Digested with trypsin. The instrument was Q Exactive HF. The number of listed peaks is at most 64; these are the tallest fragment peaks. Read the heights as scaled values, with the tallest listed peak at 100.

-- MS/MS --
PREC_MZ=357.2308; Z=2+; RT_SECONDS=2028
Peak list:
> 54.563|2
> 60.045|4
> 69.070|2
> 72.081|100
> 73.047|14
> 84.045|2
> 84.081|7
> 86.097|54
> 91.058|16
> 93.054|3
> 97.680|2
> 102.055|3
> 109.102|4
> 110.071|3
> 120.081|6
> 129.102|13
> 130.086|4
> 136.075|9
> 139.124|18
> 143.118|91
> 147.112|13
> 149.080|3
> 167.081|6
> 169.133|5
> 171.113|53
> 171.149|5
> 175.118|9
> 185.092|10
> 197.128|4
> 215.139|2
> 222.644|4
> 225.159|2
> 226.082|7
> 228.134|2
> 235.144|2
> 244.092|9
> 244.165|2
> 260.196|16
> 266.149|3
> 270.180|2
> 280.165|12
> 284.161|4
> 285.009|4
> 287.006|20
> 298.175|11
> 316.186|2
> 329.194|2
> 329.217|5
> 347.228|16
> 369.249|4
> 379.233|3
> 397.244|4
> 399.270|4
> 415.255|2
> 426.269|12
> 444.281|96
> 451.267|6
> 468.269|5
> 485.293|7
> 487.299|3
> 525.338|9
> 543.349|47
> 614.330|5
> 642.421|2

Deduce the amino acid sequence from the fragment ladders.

The neutral mass calculated from the precursor m/z 357.2308 and charge 2+ is 712.447 Da.

Take water plus a proton (19.018) as the start and read the y series from the C-terminus:
y1 147.112: +128.094 = K
y2 260.196: +113.084 = L/I
y3 347.228: +87.032 = S
y4 444.281: +97.053 = P
y5 543.349: +99.068 = V
y6 642.421: +99.072 = V
Step from the final y ion to the whole peptide (MH+): 71.03 = A

Start at 1.007 (a proton) and follow the b series from the N-terminus:
b2 171.113: +170.106 = a gap consistent with A + V, or G + L/I
b3 270.180: +99.067 = V

AVVPSLK, calculated mass 712.448 Da, is the peptide that was matched. Telling L from I takes more than these masses.

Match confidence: 0.99
Identified fragments: y1 +K = 147.11; y2 +L = 260.20; y3 +S = 347.23; y4 +P = 444.28; y4^2 = 222.64; y5 +V = 543.35; y6 +V = 642.42; b2 +AV = 171.11; b3 +V = 270.18; y1-H2O = 129.10; y1-NH3 = 130.09; y3-H2O = 329.22; y4-H2O = 426.27; y5-H2O = 525.34; a2 = 143.12; int(PS-H2O) = 167.08; int(VP-CO) = 169.13; int(PS) = 185.09; int(VP) = 197.13; int(VPS-H2O) = 266.15; int(PSL-H2O) = 280.17; int(VPS) = 284.16; int(PSL) = 298.18; int(VPSL) = 397.24; Imm-S = 60.05; Imm-V = 72.08; Imm-K-NH3 = 84.08; Imm-L/I = 86.10